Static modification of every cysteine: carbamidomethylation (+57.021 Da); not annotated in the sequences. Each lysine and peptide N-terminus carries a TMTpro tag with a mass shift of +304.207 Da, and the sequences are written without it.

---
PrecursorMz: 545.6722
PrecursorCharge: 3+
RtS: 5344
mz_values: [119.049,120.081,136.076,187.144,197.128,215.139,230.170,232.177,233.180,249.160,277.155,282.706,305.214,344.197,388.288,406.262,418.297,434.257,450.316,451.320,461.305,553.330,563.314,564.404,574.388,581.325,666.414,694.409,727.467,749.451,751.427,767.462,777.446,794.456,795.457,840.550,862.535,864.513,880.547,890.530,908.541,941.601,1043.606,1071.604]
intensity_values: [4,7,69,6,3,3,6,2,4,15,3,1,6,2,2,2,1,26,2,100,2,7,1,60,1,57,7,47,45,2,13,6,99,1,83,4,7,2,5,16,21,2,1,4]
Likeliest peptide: EFLTIYIK (firm)
Modifications: only the fixed ones
Elemental formula: C67[13C]14H129N11[15N]4O19
Theoretical neutral mass: 1633.9940 Da
Matched intensity: 93%
Cleavages seen: 7 of 7
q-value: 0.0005
Organism: Rattus norvegicus
Residues whose order the peaks leave open: none
Identified fragments: {"y1": 451.32, "y2": 564.40, "y2^2+": 282.71, "y3": 727.47, "y4": 840.55, "y5": 941.60, "b1": 434.26, "b2": 581.33, "b3": 694.41, "b4": 795.46, "b5": 908.54, "b6": 1071.60, "b2-H2O": 563.31, "b4-H2O": 777.45, "b5-H2O": 890.53, "a1": 406.26, "a2": 553.33, "a3": 666.41, "a4": 767.46, "a5": 880.55, "a6": 1043.61, "int. LT-CO": 187.14, "int. LT-H2O": 197.13, "int. LT": 215.14, "int. IY-CO": 249.16, "int. IY": 277.16, "Imm-F": 120.08, "Imm-Y": 136.08, "whole tag": 305.21}

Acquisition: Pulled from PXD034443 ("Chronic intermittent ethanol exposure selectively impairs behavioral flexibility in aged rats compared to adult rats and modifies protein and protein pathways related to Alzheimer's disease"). The biological source of the sample is Rattus norvegicus. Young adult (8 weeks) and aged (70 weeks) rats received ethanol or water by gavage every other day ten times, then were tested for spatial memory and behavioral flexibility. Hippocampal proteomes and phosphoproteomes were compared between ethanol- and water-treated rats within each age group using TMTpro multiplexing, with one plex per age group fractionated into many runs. Experimental condition: material: hippocampus; time: aged (70 weeks old at start); tmt mix: ethanol gavage and water gavage rats; fraction: 5. The proteins underwent trypsin digestion. Analysis was carried out on Q Exactive HF.